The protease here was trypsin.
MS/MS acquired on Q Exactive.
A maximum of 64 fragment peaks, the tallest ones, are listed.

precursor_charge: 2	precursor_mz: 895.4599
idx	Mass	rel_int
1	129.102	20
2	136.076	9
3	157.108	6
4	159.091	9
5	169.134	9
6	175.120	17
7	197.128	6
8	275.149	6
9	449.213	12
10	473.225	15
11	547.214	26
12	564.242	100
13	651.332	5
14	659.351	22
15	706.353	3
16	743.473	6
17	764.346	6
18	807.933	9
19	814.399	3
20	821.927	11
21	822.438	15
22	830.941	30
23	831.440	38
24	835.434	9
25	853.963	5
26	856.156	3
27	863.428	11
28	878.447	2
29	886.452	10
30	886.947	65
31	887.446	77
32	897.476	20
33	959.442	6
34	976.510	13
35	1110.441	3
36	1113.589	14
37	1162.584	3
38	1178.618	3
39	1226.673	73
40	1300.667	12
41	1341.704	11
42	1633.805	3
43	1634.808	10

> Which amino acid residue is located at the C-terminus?
Glutamate [E].

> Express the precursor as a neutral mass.
Evaluating 2 × (m/z − 1.00728) gives 1788.905 Da.

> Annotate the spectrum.
473.23 (y4+) | 814.40 (y7+) | 1113.59 (y10+) | 1226.67 (y11+) | 1341.70 (y12+) | 1633.81 (y14+) | 449.21 (b3+) | 564.24 (b4+) | 764.35 (b6+) | 863.43 (b7+) | 976.51 (b8+) | 659.35 (b11++) | 821.93 (b14++) | 547.21 (b4-NH3+) | 1300.67 (b11-NH3+) | 835.43 (a7+) | 886.45 (p-H2O++) | 886.95 (p-NH3++) | 169.13 (int(PV-CO)) | 197.13 (int(PV)) | 136.08 (immonium Y) | 887.45 (p-NH3++ isotope)

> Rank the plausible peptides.
RYEDISVLGQRPVEE, probability 99%

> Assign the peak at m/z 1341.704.
The signal at m/z 1341.704 corresponds to y12+, namely the last 12 residues (DISVLGQRPVEE), charge 1+.

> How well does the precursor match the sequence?
Compared with the calculated m/z (895.4576), the error amounts to +2.6 ppm.

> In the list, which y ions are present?
y4, y7, y10, y11, y12 and y14.

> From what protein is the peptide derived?
Cytochrome b-c1 complex subunit 9, mitochondrial (QCR9, Q9LXJ2), residues 58 to 72.